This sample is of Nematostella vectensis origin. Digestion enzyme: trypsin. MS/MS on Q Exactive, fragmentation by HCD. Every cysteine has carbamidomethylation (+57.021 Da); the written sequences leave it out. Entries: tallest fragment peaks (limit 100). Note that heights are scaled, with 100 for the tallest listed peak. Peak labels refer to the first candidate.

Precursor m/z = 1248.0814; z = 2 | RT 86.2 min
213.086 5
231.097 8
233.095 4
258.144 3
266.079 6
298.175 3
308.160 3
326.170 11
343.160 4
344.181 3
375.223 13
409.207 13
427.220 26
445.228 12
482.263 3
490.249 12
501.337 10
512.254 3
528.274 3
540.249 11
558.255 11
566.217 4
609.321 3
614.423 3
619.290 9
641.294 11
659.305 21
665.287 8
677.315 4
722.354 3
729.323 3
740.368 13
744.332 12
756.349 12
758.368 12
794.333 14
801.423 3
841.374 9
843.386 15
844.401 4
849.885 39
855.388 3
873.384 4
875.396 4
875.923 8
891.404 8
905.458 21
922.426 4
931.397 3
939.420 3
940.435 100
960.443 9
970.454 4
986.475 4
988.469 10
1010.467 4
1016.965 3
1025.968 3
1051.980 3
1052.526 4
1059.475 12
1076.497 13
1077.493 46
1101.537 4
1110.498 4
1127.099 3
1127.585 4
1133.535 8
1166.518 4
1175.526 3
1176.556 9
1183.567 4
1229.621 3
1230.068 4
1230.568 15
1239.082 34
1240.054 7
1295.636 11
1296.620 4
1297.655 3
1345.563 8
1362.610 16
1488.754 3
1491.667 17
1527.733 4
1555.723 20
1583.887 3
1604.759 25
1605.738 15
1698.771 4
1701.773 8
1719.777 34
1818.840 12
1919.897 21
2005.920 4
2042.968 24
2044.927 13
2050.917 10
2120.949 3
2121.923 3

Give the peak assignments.
b2-18 213.086, b2 231.097, int. TM 233.095, y2-18 258.144, b3-18 326.170, b3 344.181, y3 375.223, b4-18 427.220, b4 445.228, y4 490.249, b5-18 558.255, int. PSHED 566.217, y5 619.290, b6-18 659.305, int. PSHEDV 665.287, b6 677.315, y6 756.349, b7-18 758.368, y7 843.386, b8 891.404, y8-18 922.426, y8 940.435, y17^2 960.443, b9-18 986.475, y18-18^2 1016.965, y18^2 1025.968, b19-18^2 1051.980, y9-18 1059.475, y19^2 1076.497, y9 1077.493, b20^2 1110.498, b10 1133.535, y10 1176.556, y21^2 1183.567, b11-18 1230.568, prec-18^2 1239.082, y12 1362.610, y13 1491.667, a14 1527.733, b14 1555.723, y14 1604.759, y15-18 1701.773, y15 1719.777, y16 1818.840, y17 1919.897, b18 2005.920, y18 2050.917, b19 2120.949

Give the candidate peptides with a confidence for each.
ETLTMTVDLEDAVHPSHEDVEK [very high]

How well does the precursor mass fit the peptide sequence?
Theoretical m/z = 1248.0840, thus error = -2.0 ppm.

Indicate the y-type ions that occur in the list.
y3, y4, y5, y6, y7, y8, y9, y10, y12, y13, y14, y15, y16, y17, y18, y19 and y21.